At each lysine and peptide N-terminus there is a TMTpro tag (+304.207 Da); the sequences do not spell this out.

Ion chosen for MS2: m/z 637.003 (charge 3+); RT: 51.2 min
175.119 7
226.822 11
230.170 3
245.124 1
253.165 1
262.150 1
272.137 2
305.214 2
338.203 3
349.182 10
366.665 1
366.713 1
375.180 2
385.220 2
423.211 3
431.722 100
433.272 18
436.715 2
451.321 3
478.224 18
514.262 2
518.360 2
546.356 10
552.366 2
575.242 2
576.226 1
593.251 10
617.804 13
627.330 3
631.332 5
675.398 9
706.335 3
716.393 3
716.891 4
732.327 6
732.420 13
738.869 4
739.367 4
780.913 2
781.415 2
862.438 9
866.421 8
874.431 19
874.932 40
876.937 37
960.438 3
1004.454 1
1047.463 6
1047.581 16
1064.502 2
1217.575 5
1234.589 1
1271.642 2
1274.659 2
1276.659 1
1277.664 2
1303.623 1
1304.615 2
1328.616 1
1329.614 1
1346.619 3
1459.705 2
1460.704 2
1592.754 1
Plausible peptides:
1. QIEGISDIRDESSR	near certain, 99%
Formula: C72[13C]7H134N22[15N]2O30 | Share of listed intensity explained: 64% | Organism: Bdellovibrio bacteriovorus | Precursor neutral mass: 1907.987 Da | Residues the ladder does not order: S6-D7
Matched peaks:
mz,ion
175.119,y1
245.124,y2-NH3
262.150,y2
272.137,internal-RD
305.214,tag ion
349.182,y3
366.665,y6-NH3++
375.180,y6++
385.220,internal-DIR
423.211,y7-NH3++
431.722,y7++
433.272,b1
478.224,y4
514.262,internal-IRDE
518.360,a2
546.356,b2
575.242,y5-H2O
576.226,y5-NH3
593.251,y5
617.804,y11++
631.332,parent-NH3+++
675.398,b3
716.393,b10++
716.891,b10++ M+1
732.327,y6-NH3
732.420,b4
738.869,y13++
739.367,y13++ M+1
780.913,b11++
781.415,b11++ M+1
862.438,y7
960.438,y8-NH3
1047.463,y9-NH3
1064.502,y9
1217.575,y11-NH3
1346.619,y12-NH3
1459.705,y13-NH3
1460.704,y13-NH3 M+1

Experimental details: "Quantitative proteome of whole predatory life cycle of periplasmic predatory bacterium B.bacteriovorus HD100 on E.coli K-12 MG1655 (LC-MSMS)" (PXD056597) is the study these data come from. organism=Bdellovibrio bacteriovorus HD100. Sample conditions: strain: HD100 and K-12 MG1655; material: cell pellet; genotype: wild type; medium: Ca/HEPES buffer. The digesting enzyme was trypsin. Acquisition instrument: Orbitrap Fusion Lumos.